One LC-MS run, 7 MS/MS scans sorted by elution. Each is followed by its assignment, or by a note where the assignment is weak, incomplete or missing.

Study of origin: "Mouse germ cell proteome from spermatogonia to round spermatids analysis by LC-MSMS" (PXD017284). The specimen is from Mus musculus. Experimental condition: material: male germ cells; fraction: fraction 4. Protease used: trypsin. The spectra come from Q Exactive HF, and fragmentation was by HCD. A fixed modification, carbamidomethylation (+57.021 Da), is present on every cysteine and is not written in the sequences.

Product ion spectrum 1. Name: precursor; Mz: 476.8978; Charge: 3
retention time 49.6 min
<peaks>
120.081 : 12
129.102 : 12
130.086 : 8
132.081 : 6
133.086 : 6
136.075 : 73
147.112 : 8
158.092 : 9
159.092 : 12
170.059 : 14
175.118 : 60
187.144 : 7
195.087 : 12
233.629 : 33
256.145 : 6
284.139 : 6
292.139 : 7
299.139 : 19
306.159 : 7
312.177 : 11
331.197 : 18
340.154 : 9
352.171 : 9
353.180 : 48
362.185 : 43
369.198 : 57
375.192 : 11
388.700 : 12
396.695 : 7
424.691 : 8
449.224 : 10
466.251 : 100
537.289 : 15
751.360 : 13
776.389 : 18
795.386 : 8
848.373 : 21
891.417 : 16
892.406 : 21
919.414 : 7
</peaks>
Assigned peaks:
ion	m/z
y4	466.251
imm Y	136.075
y1	175.118
y3	369.198
y4^2	233.629
b7	892.406
a2	299.139
y5	537.289
internal GH	195.087
y2	312.177
y4-NH3	449.224
y3-NH3	352.171
y1-NH3	158.092
internal PGH	292.139
Best hit: YYVTIIDAPGHR, carrying an aluminium ion in place of three protons (+23.958 Da) at an undetermined site
Certainty: 0.40
Alternatives: none

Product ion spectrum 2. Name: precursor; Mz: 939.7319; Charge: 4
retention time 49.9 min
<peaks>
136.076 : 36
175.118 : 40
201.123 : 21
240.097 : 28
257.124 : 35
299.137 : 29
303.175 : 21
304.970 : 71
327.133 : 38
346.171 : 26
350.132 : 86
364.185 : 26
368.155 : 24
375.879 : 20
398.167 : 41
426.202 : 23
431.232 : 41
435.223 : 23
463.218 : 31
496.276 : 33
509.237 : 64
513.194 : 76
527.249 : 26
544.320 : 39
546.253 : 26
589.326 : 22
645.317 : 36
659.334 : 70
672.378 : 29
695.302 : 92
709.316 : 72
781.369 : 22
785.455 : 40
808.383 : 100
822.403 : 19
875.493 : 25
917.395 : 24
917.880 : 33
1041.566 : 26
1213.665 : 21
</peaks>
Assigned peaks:
ion	m/z
y3	431.232
y1	175.118
y6	785.455
y4	544.320
y5	672.378
y8	1041.566
y20^2	1213.665
y2	303.175
b2	201.123
Best hit: ISVQEMQQQQQPQQIRPSPPQQQQQLQLQQR at M+2
Certainty: 0.85
Alternatives: none

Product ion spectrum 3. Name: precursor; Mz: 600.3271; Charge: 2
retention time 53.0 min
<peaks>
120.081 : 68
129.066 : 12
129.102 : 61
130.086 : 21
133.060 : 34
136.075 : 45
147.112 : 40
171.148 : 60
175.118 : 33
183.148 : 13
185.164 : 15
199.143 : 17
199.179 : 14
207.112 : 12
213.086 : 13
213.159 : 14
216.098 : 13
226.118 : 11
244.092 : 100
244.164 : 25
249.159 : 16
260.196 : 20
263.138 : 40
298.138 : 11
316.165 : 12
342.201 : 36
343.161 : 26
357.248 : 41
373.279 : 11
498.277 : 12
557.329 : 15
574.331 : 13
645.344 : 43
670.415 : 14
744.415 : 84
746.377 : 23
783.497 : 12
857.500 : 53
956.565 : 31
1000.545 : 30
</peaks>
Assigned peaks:
ion	m/z
b2	244.092
y6	744.415
imm F	120.081
y7	857.500
y5	645.344
y1	175.118
y8	956.565
b3	343.161
a2	216.098
y4	498.277
Best hit: N(+0.98)QVLVFVHSR
Certainty: 0.90
Alternatives: NQ(+0.98)VLVFVHSR (confidence 0.10)

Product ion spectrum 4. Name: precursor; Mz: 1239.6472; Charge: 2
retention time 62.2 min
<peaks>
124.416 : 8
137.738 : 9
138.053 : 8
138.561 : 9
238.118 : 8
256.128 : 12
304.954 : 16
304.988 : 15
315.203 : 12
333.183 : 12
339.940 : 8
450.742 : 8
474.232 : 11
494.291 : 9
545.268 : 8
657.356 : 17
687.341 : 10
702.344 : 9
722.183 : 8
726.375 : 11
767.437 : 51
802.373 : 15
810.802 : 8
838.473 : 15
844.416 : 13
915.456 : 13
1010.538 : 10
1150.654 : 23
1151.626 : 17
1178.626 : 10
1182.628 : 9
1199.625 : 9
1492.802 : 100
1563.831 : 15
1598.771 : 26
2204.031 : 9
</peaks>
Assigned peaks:
ion	m/z
y18	1492.802
y9	767.437
y10	838.473
y19	1563.831
b9	844.416
b10	915.456
y3	315.203
internal PSA	256.128
internal PSAFA	474.232
b7	702.344
y14	1182.628
internal PSAFAA	545.268
internal PSA-H2O	238.118
Best hit: LADPSAFAAAAPAAAATTAAPAAAAAPAK
Certainty: 0.90
Alternatives: none

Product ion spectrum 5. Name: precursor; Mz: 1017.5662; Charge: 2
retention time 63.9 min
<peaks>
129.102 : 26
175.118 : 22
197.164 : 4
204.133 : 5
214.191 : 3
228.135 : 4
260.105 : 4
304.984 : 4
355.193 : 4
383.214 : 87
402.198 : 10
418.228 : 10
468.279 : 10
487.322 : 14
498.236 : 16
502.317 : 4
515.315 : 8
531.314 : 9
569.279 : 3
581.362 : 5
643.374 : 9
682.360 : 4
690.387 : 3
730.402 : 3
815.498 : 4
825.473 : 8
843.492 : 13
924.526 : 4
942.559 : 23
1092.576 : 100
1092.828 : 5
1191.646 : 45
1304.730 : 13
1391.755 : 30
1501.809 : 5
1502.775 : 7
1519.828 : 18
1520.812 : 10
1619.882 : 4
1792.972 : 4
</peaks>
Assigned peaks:
ion	m/z
y10	1092.576
y3	383.214
y11	1191.646
y13	1391.755
b9	942.559
y1	175.118
y14	1519.828
y4	498.236
a5	487.322
b8	843.492
y12	1304.730
internal SSVQ	402.198
b6	643.374
b5	515.315
b8-H2O	825.473
y14-NH3	1502.775
y14-H2O	1501.809
internal VQ	228.135
a8	815.498
y6	682.360
a2	214.191
y5	569.279
b7	730.402
Best hit: KISSVQSIVPALEIAN(+0.98)AHR
Certainty: 0.98
Alternatives: none

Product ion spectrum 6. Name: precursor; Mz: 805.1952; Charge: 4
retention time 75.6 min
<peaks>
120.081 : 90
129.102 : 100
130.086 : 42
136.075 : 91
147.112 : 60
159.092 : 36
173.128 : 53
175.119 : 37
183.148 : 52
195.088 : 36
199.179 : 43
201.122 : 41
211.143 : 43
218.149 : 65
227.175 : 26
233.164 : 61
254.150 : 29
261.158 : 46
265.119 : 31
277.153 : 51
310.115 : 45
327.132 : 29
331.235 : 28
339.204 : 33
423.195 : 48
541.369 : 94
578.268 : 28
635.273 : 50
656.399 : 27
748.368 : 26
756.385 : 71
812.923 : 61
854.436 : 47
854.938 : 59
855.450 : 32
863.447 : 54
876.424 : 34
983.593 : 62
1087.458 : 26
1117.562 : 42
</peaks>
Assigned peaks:
ion	m/z
y1-H2O	129.102
y5	541.369
b14^2	756.385
y2	218.149
y9	983.593
b15^2	812.923
y1	147.112
b16-NH3^2	854.938
b16^2	863.447
internal LP-CO	183.148
b6	635.273
b4	423.195
b16-H2O^2	854.436
b3	310.115
internal LP	211.143
internal LI-CO	199.179
y1-NH3	130.086
b10	1117.562
y2-NH3	201.122
b2	195.088
b8	876.424
internal PLQ	339.204
y3	331.235
y6	656.399
b7	748.368
internal LI	227.175
Best hit: HGDLPDIQIQHSGLITPLQAVAQKDPIIAK at M+1
Certainty: 0.98
Alternatives: none

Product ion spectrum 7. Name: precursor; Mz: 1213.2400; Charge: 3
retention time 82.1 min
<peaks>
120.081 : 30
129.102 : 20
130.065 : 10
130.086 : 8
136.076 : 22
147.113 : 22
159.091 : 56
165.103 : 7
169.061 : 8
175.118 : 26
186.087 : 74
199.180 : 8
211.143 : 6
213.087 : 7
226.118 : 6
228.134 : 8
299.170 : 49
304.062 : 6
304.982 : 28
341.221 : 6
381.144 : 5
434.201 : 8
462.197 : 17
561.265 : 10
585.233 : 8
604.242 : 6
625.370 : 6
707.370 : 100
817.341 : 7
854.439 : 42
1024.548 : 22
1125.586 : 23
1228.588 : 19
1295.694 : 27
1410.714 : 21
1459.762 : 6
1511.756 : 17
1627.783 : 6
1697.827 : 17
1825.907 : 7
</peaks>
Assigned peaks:
ion	m/z
y6	707.370
b2	186.087
imm W	159.091
b3	299.170
y7	854.439
imm F	120.081
y12	1295.694
y10	1125.586
y1	147.113
y9	1024.548
imm Y	136.076
y13	1410.714
y1-H2O	129.102
b11	1228.588
y14	1511.756
y16	1697.827
internal PSNY	462.197
internal PSNYV	561.265
b2-NH3	169.061
y1-NH3	130.086
internal IN	228.134
y17	1825.907
internal DP	213.087
b6	625.370
Best hit: GQLINVMNKDDPDWWQGETN(+0.98)GLTGLFPSNYVK
Certainty: 0.90
Alternatives: none